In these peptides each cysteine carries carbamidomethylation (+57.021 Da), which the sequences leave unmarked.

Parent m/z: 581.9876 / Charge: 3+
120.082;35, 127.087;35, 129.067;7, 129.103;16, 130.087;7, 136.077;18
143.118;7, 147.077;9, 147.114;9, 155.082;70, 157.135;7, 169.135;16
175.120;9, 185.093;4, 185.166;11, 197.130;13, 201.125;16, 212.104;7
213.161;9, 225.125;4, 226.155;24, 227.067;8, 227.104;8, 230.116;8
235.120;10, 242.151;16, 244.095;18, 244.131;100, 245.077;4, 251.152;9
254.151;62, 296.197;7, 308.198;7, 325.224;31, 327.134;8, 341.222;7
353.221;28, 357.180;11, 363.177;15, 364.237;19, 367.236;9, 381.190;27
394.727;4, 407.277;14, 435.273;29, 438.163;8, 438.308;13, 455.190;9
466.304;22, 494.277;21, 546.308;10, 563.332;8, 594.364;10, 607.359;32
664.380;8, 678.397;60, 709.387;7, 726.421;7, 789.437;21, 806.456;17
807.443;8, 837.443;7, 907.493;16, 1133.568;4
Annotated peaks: 147.077 = y1 +Q, 244.131 = y2 +P, 381.190 = y3 +H, 494.277 = y4 +L, 607.359 = y5 +L, 678.397 = y6 +A, 806.456 = y7 +Q, 155.082 = b2 +GP, 254.151 = b3 +V, 353.221 = b4 +V, 466.304 = b5 +L, 594.364 = b6 +Q, 709.387 = b7 +D, 837.443 = b8 +Q, 129.067 = y1-H2O, 227.104 = y2-NH3, 363.177 = y3-H2O, 1133.568 = y10-NH3, 127.087 = a2, 226.155 = a3, 325.224 = a4, 438.308 = a5, 169.135 = internal-PV-CO, 185.166 = internal-VL-CO, 197.130 = internal-PV, 212.104 = internal-QT-H2O, 213.161 = internal-VL, 230.116 = internal-QT, 235.120 = internal-HP, 242.151 = internal-LQ, 244.095 = internal-QD, 251.152 = internal-LH, 296.197 = internal-PVV, 341.222 = internal-VLQ, 357.180 = internal-LQD, 364.237 = internal-LLH, 435.273 = internal-ALLH
Ranking:
#1 GPVVLQDQTQALLHPQ: 99%
Formula: C77H126N22O24 | Error: +5.4 ppm | Bonds covered: 14 of 15 | Neutral mass: 1742.941 Da | Peptide ends: one end was not made by the enzyme

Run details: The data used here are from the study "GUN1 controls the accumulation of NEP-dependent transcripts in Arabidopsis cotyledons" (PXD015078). The biological source of the sample is Arabidopsis thaliana. Sample conditions: strain: Col-0; genotype: wild type; material: seedlings (cotyledons); treatment: lincomycin; time: 6 days after sowing; extract: soluble protein fraction. The proteins were cleaved with trypsin. The spectra were recorded on Q Exactive.